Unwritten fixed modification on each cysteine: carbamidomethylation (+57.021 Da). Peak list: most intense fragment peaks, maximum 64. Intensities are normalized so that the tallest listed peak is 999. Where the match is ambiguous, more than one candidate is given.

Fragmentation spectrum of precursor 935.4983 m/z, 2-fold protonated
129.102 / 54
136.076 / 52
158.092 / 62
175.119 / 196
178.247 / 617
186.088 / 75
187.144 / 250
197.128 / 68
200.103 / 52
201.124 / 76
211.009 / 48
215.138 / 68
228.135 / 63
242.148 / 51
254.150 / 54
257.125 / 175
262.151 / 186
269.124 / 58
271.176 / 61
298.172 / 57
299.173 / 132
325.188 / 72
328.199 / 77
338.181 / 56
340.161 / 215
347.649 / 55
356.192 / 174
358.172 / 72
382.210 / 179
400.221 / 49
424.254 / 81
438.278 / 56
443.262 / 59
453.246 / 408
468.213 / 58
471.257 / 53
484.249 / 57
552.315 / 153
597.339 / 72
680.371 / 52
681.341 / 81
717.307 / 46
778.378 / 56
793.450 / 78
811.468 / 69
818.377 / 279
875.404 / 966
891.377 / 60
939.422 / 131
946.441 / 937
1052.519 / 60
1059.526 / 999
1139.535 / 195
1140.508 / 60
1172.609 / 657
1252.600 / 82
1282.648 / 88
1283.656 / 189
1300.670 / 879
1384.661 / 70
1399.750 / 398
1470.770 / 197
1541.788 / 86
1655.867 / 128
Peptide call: TIGGAAVQIIAGPCAVESR, high
Modified residues: only the fixed ones | Calculated monoisotopic mass: 1868.9778 Da | Precursor error: +2.3 ppm | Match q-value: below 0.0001 | Protein match: 3-deoxy-D-arabinoheptulosonate-7-phosphate synthase (Moth_1335, Q2RIU1) | Protein's organism: Moorella thermoacetica | Measured neutral mass: 1868.982 Da
Assignments:
y1+: 175.119
y2+: 262.151
y7+: 818.377
y8+: 875.404
y9+: 946.441
y10+: 1059.526
y11+: 1172.609
y12+: 1300.670
y13+: 1399.750
y14+: 1470.770
y17+: 1655.867
b2+: 215.138
b5+: 400.221
b6+: 471.257
b9+: 811.468
y1-NH3+: 158.092
y12-H2O+: 1282.648
b2-H2O+: 197.128
b3-H2O+: 254.150
b5-H2O+: 382.210
b6-H2O+: 453.246
b7-H2O+: 552.315
b8-H2O+: 680.371
b9-H2O+: 793.450
a2+: 187.144
a6+: 443.262
int. GGA: 186.088
int. GAA: 200.103
int. VQ: 228.135
int. QI: 242.148
int. GGAA: 257.125
int. AVQ: 299.173

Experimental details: This one is from Moorella thermoacetica ATCC 39073. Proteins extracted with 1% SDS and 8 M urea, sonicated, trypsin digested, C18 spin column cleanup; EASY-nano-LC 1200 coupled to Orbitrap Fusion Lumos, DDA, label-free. Conditions of this sample: strain: ATCC 39073. Proteolysis was carried out with trypsin. Precursors were fragmented using HCD; instrument: Orbitrap Fusion Lumos.